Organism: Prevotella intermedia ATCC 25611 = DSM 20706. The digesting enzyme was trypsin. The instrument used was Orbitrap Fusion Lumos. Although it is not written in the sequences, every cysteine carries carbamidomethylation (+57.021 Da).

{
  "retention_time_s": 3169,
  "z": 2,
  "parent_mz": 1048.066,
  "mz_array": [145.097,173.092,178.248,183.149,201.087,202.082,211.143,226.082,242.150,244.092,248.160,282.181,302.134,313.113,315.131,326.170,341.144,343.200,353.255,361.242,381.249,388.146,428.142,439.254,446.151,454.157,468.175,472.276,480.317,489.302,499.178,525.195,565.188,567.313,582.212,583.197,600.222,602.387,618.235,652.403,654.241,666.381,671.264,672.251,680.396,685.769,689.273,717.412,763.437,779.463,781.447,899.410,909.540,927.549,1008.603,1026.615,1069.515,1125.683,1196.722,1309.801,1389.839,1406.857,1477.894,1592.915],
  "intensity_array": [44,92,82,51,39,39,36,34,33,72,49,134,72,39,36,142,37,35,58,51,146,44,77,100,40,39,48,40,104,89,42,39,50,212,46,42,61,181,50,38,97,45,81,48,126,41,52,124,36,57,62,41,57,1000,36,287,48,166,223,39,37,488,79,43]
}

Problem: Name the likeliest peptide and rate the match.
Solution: {"TAENSDAPLAVVPLDIQLTK": 0.99}

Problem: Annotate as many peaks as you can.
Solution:
145.097  a2
173.092  b2
183.149  internal-PL-CO
201.087  internal-AE
202.082  internal-NS
211.143  internal-PL
226.082  internal-EN-H2O
242.150  internal-IQ
244.092  internal-EN
248.160  y2
282.181  internal-APL
302.134  b3
315.131  internal-AEN
326.170  internal-PLD
361.242  y3
381.249  internal-PLAV
388.146  internal-NSDA
439.254  internal-PLDI
446.151  internal-ENSD
472.276  y4-NH3
480.317  internal-PLAVV
489.302  y4
567.313  internal-PLDIQ
600.222  b6-H2O
602.387  y5
618.235  b6
671.264  b7-H2O
672.251  b7-NH3
680.396  internal-PLDIQL
689.273  b7
717.412  y6
899.410  b9
909.540  y8-H2O
927.549  y8
1008.603  y9-H2O
1026.615  y9
1069.515  b11
1125.683  y10
1196.722  y11
1309.801  y12
1389.839  y13-NH3
1406.857  y13
1477.894  y14
1592.915  y15

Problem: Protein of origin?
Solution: Endonuclease MutS2 (mutS2, A0AAD1F8H9), residues 331 to 350.

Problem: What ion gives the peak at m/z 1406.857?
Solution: What appears at m/z 1406.857 is y13, namely the last 13 residues (PLAVVPLDIQLTK), charge 1+.